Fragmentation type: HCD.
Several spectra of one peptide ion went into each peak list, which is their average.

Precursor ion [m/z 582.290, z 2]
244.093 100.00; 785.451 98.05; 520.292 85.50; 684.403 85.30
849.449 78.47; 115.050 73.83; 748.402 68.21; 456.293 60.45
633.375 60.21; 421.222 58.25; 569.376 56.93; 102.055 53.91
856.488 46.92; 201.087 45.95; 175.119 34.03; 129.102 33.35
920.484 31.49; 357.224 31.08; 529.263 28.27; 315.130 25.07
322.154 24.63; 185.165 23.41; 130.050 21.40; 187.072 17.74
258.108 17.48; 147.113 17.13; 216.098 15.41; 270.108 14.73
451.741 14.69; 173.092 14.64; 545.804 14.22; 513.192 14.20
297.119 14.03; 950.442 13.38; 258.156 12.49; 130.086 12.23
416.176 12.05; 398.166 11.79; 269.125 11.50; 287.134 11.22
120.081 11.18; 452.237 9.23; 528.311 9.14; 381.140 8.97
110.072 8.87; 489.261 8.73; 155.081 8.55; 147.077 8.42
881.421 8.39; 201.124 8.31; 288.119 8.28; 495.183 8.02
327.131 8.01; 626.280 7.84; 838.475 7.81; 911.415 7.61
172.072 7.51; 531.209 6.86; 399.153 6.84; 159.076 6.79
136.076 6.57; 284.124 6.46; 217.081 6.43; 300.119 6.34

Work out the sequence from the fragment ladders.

In neutral form, the 2+ precursor at m/z 582.290 has a mass of 1162.565 Da.

The y series goes from the C-terminus, and its starting value is water plus a proton (19.018):
y1 175.119: +156.101 = R
y2 322.154: +147.035 = M(+15.99)
y3 421.222: +99.068 = V
y4 520.292: +99.070 = V
y5 633.375: +113.083 = L/I
y6 748.402: +115.027 = D
y7 849.449: +101.047 = T
y8 920.484: +71.035 = A
How far from the last y ion to MH+? 243.09 = a gap, perhaps D + Q, or E + N, or G + W

b series, N-terminal end first, starting from the mass of a proton (1.007):
b? 115.050: +114.043 = maybe N, or G + G
b? 244.093: +129.043 = E
b? 315.130: +71.037 = A
b? 416.176: +101.046 = T
b? 531.209: +115.033 = D

Reading, N- to C-terminus: <gap 114.043>EATDLVVM[Oxidation]R (unresolved stretches are given as masses). Any L could be I.

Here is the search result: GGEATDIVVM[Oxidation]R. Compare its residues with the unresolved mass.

114.043 = GG (calculated 114.043)
Whole peptide: calculated 1162.565 Da, measured 1162.565.

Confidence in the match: 99%
Peaks accounted for: 102.055 imm(E), 115.050 b2, 155.081 internal AT-18, 159.076 internal GE-28, 173.092 internal AT, 175.119 y1, 187.072 internal GE, 201.087 internal EA, 216.098 a3, 217.081 internal TD, 244.093 b3, 258.108 internal GEA, 258.156 y2-64, 270.108 internal ATD-18, 287.134 a4, 288.119 internal ATD, 297.119 b4-18, 315.130 b4, 322.154 y2, 357.224 y3-64, 398.166 b5-18, 416.176 b5, 421.222 y3, 451.741 y8-18^2, 452.237 y8-17^2, 456.293 y4-64, 513.192 b6-18, 520.292 y4, 531.209 b6, 569.376 y5-64, 626.280 b7-18, 633.375 y5, 684.403 y6-64, 748.402 y6, 785.451 y7-64, 849.449 y7, 856.488 y8-64, 920.484 y8